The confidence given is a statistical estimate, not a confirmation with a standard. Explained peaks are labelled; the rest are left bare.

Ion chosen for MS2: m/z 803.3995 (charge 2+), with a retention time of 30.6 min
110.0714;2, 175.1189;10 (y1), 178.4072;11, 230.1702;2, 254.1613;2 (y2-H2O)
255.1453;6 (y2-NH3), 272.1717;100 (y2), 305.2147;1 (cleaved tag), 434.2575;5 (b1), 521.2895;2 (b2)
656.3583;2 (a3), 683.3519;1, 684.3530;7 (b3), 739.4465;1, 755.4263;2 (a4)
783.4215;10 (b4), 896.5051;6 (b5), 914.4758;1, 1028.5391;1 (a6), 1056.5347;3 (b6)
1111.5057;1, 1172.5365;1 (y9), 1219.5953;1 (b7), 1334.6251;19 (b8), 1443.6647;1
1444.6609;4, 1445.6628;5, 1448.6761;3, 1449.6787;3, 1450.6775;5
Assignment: [TMTpro]-ESYVLC[Carbamidomethyl]YDPR
Match confidence: near certain, 99%
Molecular formula: C65[13C]7H109N15[15N]2O22S; Calculated monoisotopic mass: 1604.7829 Da; Precursor mass error: +0.9 ppm; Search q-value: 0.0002; Protein match: Endonuclease G, mitochondrial (ENDOG, Q14249)

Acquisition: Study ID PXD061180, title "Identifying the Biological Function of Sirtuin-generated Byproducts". The sample derives from Homo sapiens. HCT116 NP-40 lysates treated 30 min with 1 mM metabolite or water, heated 48-58 °C, soluble fraction pooled, SP3 trypsin/LysC digestion, TMTpro labelling, basic RP fractionation (12 fractions), nanoLC-MS/MS on Orbitrap Fusion Lumos, HCD MS2. Recorded for this sample: strain: HCT116; material: cell lysate; extract: soluble fraction after 48-58 °C heat gradient; multiplexed treatments: water control, O-acetyl-ADP-ribose, ADP-ribose, nicotinamide, NAD, AMP (1 mM each). Enzymatic digestion was performed using trypsin. The instrument was Orbitrap Fusion Lumos, and the fragmentation method was HCD.